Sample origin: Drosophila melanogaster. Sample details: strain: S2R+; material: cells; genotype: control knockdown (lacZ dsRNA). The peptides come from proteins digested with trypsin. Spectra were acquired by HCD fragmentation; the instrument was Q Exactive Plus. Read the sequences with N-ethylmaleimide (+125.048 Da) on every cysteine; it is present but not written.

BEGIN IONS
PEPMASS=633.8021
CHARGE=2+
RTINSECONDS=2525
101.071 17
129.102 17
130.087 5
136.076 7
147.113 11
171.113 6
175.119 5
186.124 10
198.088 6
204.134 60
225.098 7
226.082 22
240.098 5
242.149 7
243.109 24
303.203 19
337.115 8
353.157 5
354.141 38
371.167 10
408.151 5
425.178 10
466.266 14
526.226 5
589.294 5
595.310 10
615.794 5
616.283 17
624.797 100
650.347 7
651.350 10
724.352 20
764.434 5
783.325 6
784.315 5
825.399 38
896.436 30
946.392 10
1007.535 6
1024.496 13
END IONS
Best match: QNQATEEYVGK (confidence 99%)
Modified residues: none; Elemental formula: C53H83N15O21; Calculated monoisotopic mass: 1265.5888 Da; Precursor mass error: +0.7 ppm; Explained intensity: 84%; Precursor neutral mass: 1265.590 Da; Order taken from the database: Q1-N2
Peaks accounted for:
m/z 101.071: a1
m/z 129.102: y1-H2O
m/z 130.087: y1-NH3
m/z 136.076: Imm-Y
m/z 147.113: y1
m/z 186.124: y2-H2O
m/z 204.134: y2
m/z 225.098: b2-H2O
m/z 226.082: b2-NH3
m/z 243.109: b2
m/z 303.203: y3
m/z 353.157: b3-H2O
m/z 354.141: b3-NH3
m/z 371.167: b3
m/z 425.178: b4-NH3
m/z 466.266: y4
m/z 526.226: b5-NH3
m/z 595.310: y5
m/z 624.797: p-H2O^2+
m/z 724.352: y6
m/z 783.325: b7-H2O
m/z 784.315: b7-NH3
m/z 825.399: y7
m/z 896.436: y8
m/z 946.392: b8-H2O
m/z 1024.496: y9